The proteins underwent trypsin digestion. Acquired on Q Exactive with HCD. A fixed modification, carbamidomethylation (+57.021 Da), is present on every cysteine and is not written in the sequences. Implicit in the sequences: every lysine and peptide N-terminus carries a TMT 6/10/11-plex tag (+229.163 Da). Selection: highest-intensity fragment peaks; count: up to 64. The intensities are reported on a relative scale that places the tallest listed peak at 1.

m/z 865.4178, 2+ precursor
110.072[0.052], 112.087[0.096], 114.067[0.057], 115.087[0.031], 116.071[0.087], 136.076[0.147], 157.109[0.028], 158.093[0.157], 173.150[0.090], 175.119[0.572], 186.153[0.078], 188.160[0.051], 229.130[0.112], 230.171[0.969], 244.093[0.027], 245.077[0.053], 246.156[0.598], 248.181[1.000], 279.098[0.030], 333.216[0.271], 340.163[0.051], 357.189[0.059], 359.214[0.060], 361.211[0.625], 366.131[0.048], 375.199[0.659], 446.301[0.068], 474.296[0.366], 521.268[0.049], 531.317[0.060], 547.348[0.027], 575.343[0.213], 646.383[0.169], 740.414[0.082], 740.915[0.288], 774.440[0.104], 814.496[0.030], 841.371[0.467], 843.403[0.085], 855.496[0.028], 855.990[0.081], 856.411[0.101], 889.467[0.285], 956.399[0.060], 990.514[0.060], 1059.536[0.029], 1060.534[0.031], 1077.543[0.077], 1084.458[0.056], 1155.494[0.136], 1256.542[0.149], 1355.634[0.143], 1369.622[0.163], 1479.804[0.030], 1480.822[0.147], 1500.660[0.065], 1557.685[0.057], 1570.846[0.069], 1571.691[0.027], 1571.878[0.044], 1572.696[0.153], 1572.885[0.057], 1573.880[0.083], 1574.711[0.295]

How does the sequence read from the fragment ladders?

Neutral mass 1728.821 Da (precursor m/z 865.4178, 2+).

For the y series, read from the C-terminus and start from water plus a proton (19.018):
y1 175.119: +156.101 = R
y2 246.156: +71.037 = A
y3 375.199: +129.043 = E
y(n) 841.371: +466.172 = a gap (residues unknown)
y(n) 956.399: +115.028 = D
y(n) 1084.458: +128.059 = Q
y(n) 1155.494: +71.036 = A
y(n) 1256.542: +101.048 = T
y(n) 1369.622: +113.080 = L/I
Beyond the last y ion, up to the whole peptide (MH+): 360.21 = M with the terminal +229.16

b ladder as read from the N-terminus, with a proton (1.007) as the base:
b1 361.211: +360.204 = M with the terminal +229.16
b2 474.296: +113.085 = L/I
b3 575.343: +101.047 = T
b4 646.383: +71.040 = A
b5 774.440: +128.057 = Q
b6 889.467: +115.027 = D
b7 990.514: +101.047 = T
b8 1077.543: +87.029 = S
b10 1355.634: +278.091 = a gap, perhaps D + Y, or F + M, or M + M(+15.99)
Interval from the last b ion to the full peptide (MH+ less H2O): 356.18 = a gap (residues unknown)

Reading, N- to C-terminus: MLTAQDTS[278.091 Da]EAR (unresolved stretches are given as masses). I and L are not distinguished.

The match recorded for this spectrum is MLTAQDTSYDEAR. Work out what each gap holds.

- YD: calculated 278.090, observed 278.091
Peptide mass: 1728.819 Da (calculated).

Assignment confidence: very strong, 99%
Labelled peaks: {"cleaved tag": 230.171, "y3": 375.199, "b1": 361.211, "y2": 246.156, "y1": 175.119, "y7": 841.371, "b2": 474.296, "b6": 889.467, "a1": 333.216, "b3": 575.343, "b4": 646.383, "y12": 1369.622, "y1-17": 158.093, "y11": 1256.542, "imm. Y": 136.076, "b10": 1355.634, "y10": 1155.494, "y2-17": 229.130, "b5": 774.440, "prec-18^2": 856.411, "imm. R-17": 112.087, "b8": 1077.543, "a2": 446.301, "y8": 956.399, "b7": 990.514, "y3-18": 357.189, "y9": 1084.458, "DE internal": 245.077, "SYD internal": 366.131, "b8-18+i": 1060.534, "YD internal": 279.098, "b8-18": 1059.536, "y1-18": 157.109, "a3": 547.348, "QD internal": 244.093}